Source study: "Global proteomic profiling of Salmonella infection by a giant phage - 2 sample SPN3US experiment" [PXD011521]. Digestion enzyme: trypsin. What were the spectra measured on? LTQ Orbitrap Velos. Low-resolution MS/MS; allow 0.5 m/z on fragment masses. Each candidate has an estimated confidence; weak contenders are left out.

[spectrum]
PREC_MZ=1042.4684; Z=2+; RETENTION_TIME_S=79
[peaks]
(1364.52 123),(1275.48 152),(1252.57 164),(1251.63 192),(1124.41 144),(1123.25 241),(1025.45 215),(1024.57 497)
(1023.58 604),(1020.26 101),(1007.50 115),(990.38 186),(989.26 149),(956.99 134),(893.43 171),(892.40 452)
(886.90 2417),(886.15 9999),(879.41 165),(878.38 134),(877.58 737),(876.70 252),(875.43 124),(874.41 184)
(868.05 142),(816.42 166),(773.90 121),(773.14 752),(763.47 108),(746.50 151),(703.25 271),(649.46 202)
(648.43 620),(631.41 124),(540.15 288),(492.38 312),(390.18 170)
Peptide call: [Gln->pyro-Glu]-QSDPEYIFNDEDRLFGR - high, 99%
Modified residues: cyclisation to pyroglutamate on the N-terminus | Formula: C92H130N24O32 | Calculated monoisotopic mass: 2082.9283 Da | Order taken from the database: Q1-D3, P4-E5, I7-D10, E11-D12, L14-R17
Peak assignments: 492.38 y4; 648.43 y5; 892.40 y7; 773.14 y12(2+); 886.15 y14(2+); 540.15 b5; 703.25 b6; 649.46 y5 M+1; 893.43 y7 M+1